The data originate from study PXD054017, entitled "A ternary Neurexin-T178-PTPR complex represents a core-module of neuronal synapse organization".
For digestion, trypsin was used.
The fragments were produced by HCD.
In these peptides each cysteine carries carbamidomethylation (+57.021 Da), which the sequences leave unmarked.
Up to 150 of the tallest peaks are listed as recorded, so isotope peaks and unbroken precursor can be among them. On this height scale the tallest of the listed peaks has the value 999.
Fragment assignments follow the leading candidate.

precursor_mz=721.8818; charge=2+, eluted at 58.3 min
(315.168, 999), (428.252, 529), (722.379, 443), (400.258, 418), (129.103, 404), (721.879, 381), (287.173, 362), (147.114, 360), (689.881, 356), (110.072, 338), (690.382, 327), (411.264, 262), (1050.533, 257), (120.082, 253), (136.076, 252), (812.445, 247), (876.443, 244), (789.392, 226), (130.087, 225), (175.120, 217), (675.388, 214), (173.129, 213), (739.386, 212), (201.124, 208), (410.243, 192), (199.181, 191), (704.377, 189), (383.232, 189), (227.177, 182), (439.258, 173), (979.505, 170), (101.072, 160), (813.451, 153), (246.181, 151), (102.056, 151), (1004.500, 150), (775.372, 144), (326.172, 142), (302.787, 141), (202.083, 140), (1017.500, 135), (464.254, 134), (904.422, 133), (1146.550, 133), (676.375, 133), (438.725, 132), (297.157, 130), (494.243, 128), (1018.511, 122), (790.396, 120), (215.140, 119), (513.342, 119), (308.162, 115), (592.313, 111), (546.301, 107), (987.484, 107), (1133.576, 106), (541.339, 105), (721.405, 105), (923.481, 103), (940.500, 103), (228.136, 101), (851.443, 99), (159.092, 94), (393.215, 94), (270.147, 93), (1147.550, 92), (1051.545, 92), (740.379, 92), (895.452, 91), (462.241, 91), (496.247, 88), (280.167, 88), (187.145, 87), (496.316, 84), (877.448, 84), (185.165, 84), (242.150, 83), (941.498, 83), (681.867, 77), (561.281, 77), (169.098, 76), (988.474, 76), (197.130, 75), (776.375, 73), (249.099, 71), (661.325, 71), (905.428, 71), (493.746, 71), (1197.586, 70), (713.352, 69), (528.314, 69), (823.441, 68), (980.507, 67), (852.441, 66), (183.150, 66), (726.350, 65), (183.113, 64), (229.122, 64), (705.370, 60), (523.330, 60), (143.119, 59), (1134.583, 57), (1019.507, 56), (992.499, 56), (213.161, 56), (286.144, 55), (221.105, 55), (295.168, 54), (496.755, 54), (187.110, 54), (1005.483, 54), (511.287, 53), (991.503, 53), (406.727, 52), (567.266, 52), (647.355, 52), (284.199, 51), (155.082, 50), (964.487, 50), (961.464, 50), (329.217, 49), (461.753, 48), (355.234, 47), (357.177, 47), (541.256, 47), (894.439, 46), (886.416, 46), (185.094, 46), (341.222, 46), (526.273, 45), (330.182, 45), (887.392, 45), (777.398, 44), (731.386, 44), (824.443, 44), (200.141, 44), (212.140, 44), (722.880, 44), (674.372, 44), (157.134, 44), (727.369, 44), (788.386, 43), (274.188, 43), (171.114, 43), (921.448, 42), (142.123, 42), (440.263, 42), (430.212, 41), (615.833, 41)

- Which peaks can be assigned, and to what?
  imm(Q) at 101.072, imm(H) at 110.072, imm(F) at 120.082, y1-H2O at 129.103, y1-NH3 at 130.087, y1 at 147.114, a2 at 185.094, y2 at 246.181, b3-H2O at 308.162, b3 at 326.172, y3-CH4SO at 329.217, internal-LIQ at 355.234, y3 at 393.215, y4-CH4SO at 400.258, y7-CH4SO++ at 406.727, a4 at 411.264, y7-NH3++ at 430.212, y7++ at 438.725, b4 at 439.258, b4 isotope at 440.263, y4 at 464.254, y8-NH3++ at 494.243, y5-CH4SO at 528.314, internal-QHFQ at 541.256, y5 at 592.313, y10++ at 615.833, y6-CH4SO at 675.388, a6 at 676.375, precursor-CH4SO++ at 689.881, precursor-CH4SO++ isotope at 690.382, b6 at 704.377, precursor++ at 721.879, precursor++ isotope at 722.379, precursor++ 2nd isotope at 722.880, y6 at 739.386, y7-CH4SO at 812.445, y7-CH4SO isotope at 813.451, b7 at 851.443, b7 isotope at 852.441, y7 at 876.443, y7 isotope at 877.448, y8-CH4SO at 940.500, y8-CH4SO isotope at 941.498, b8 at 979.505, b8 isotope at 980.507, y8-NH3 at 987.484, y8 at 1004.500, b9 at 1050.533, b9 isotope at 1051.545, b10-CH4SO at 1133.576, b10-CH4SO isotope at 1134.583, b10 at 1197.586

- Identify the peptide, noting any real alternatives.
  (pyro)-QTLIQHFQAM(ox)VK
Conf.: confident

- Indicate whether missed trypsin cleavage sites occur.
  Missed sites: 0.

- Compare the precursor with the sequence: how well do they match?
  Error in ppm: +7.1 (calculated m/z 721.8767).